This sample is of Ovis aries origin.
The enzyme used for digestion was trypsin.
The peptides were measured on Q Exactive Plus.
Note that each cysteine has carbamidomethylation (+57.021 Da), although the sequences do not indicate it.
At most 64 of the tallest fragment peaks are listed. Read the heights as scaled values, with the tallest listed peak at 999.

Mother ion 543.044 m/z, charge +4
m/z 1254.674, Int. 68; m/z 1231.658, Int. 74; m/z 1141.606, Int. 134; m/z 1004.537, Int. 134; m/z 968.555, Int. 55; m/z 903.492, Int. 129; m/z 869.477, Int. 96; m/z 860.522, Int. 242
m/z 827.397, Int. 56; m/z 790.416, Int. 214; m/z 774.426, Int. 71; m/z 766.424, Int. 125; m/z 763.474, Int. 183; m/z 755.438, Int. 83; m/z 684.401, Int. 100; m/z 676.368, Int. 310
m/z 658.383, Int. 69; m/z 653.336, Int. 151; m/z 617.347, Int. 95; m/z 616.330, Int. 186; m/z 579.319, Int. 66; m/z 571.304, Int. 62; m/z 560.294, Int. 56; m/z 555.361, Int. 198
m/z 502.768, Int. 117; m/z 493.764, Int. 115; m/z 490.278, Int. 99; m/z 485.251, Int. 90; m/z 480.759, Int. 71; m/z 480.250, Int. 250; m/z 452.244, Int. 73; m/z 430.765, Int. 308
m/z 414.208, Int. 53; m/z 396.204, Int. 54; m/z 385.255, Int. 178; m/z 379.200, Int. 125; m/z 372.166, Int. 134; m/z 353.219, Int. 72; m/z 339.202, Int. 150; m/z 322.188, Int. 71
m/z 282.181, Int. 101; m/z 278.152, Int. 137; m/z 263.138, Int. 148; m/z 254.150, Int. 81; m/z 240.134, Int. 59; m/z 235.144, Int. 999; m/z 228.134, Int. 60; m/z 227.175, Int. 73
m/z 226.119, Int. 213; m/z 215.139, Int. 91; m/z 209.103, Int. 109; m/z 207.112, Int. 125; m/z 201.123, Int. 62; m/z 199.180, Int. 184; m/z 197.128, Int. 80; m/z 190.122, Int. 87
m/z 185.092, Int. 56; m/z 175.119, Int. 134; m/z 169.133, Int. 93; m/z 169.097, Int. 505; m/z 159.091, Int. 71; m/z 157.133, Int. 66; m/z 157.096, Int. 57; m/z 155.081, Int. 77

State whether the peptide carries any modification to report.
Negative.

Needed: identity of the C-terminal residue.
Lysine, symbol K.

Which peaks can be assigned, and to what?
235.144,a2
263.138,b2
278.152,y2
282.181,internal-PAI
322.188,internal-IAH
353.219,internal-PAIA
372.166,internal-AHY
379.200,y3
452.244,y8^2+
480.250,y4
485.251,internal-IAHY
490.278,internal-PAIAH
493.764,y9-18^2+
502.768,y9^2+
571.304,y10^2+
579.319,y5
653.336,internal-PAIAHY
676.368,y6
790.416,y7
903.492,y8
1004.537,y9
1141.606,y10
1254.674,y11

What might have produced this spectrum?
YVPAIAHYIHTLNPVTTMK
Assignment confidence: secure, 99%
Other contenders: -

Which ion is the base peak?
The peak at m/z 235.144 is assigned to a2, which represents the first 2 residues (YV), charge 1+, minus CO.

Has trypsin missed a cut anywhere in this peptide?
There are none.

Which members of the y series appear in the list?
y2, y3, y4, y5, y6, y7, y8, y9, y10 and y11.

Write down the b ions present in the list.
b2.